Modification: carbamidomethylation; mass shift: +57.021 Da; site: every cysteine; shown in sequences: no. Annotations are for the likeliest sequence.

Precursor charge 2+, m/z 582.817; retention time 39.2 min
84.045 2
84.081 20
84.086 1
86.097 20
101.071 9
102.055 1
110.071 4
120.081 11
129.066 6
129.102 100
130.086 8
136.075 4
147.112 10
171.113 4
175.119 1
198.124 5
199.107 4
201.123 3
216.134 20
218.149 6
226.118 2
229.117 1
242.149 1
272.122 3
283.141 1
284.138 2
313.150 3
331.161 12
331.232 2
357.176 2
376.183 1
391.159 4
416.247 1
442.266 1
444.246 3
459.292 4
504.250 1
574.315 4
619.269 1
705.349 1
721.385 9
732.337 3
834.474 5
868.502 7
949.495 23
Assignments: y1 +K = 147.112 | y2 +A = 218.149 | y3 +L = 331.232 | y4 +Q = 459.292 | y5 +D = 574.315 | y6 +F = 721.385 | y7 +I = 834.474 | y8 +D = 949.495 | b2 +SK = 216.134 | b3 +D = 331.161 | b4 +I = 444.246 | y1-18 = 129.102 | y1-17 = 130.086 | y2-17 = 201.123 | y4-17 = 442.266 | b2-18 = 198.124 | b2-17 = 199.107 | b3-18 = 313.150 | a4 = 416.247 | internal DI = 229.117 | internal QL = 242.149 | internal DQL = 357.176 | internal DIF = 376.183 | internal FDQ = 391.159 | immonium Q-17 = 84.045 | immonium K-17 = 84.081 | immonium L/I = 86.097 | immonium Q = 101.071 | immonium F = 120.081
Best match: SKDIFDQLAK (confident, 99%)
Formula: C52H85N13O17
Backbone bonds with an ion: 8 of 9
Neutral mass: 1163.619 Da
Residues whose order the peaks leave open: S1-K2

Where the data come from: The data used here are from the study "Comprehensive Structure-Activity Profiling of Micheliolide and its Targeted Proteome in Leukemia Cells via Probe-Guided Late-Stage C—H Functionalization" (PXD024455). Origin (species): Homo sapiens. Proteins were digested with trypsin. The mass spectrometer used was Q Exactive Plus, with HCD as the fragmentation method.